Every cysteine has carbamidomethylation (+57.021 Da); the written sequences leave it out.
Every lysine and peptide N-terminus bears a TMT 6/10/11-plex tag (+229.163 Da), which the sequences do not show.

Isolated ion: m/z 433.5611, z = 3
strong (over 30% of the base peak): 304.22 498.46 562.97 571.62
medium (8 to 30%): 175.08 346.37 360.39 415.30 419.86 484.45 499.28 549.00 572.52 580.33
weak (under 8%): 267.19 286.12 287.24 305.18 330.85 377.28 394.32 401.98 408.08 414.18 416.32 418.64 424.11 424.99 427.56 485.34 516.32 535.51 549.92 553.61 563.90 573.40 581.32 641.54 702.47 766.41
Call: FRGEFEER
Reliability: 99%
Formula: C55[13C]4H88N15[15N]O17
Calculated monoisotopic mass: 1297.6618 Da
Error: -0.2 ppm
Matched intensity: 57%
Bonds covered: 5 of 7
Interpreted peaks: y1 at 175.08 | y2 at 304.22 | y4 at 580.33 | y6 at 766.41 | b1 at 377.28 | b4^2 at 360.39 | b6^2 at 498.46 | b7^2 at 562.97 | y2-H2O at 286.12 | y3-H2O at 415.30 | y5-H2O^2 at 346.37 | b2-NH3 at 516.32 | y4+i at 581.32

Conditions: Organism(s): Synechococcus elongatus PCC 7942 = FACHB-805. The sample: strain: PCC 7942; time: dawn; extract: insoluble pellet fraction. The protease used was trypsin. These are CID spectra acquired on Orbitrap Fusion Lumos. Expect fragment mass errors of up to 0.5 m/z.